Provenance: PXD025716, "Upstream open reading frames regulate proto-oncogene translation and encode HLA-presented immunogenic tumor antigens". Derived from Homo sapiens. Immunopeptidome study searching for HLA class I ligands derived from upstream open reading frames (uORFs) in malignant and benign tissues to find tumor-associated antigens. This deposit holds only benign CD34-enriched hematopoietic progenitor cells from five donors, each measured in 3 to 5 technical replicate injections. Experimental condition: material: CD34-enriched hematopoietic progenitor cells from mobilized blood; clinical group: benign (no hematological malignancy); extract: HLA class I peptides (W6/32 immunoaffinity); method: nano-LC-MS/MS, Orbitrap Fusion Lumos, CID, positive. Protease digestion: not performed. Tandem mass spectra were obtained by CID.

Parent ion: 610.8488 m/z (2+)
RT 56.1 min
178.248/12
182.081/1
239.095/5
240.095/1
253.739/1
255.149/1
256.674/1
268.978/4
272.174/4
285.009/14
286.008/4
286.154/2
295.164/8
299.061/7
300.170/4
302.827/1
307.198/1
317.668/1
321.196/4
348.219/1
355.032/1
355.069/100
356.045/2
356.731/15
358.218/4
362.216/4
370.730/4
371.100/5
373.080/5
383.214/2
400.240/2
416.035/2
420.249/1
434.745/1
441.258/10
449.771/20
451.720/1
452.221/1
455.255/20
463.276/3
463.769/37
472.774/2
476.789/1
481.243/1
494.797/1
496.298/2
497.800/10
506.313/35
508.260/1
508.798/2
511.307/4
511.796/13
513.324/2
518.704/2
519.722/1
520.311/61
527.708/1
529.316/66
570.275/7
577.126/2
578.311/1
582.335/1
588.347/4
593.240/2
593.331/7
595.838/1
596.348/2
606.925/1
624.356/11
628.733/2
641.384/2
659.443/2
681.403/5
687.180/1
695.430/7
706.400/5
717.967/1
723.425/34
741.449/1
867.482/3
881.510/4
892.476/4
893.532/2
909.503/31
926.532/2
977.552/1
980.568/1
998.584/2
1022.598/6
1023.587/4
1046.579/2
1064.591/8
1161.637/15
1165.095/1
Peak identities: 182.081 [y1], 295.164 [y2], 481.243 [y3], 977.552 [y7], 1064.591 [y8], 400.240 [b3], 513.324 [b4], 641.384 [b5], 321.196 [b5²⁺], 370.730 [b6²⁺], 926.532 [b7], 463.769 [b7²⁺], 520.311 [b8²⁺], 1046.579 [y8-H2O], 383.214 [b3-NH3], 496.298 [b4-NH3], 624.356 [b5-NH3], 723.425 [b6-NH3], 362.216 [b6-NH3²⁺], 909.503 [b7-NH3], 455.255 [b7-NH3²⁺], 511.307 [b8-H2O²⁺], 511.796 [b8-NH3²⁺]
Leading candidate: RSRIQVWLY
ID confidence: almost certain, 99%
Modified residues: none
Chemical formula: C57H89N17O13
Mass error: +0.4 ppm
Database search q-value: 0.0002
Protein: Small nuclear ribonucleoprotein E (SNRPE, P62304)
Observed mass: 1219.683 Da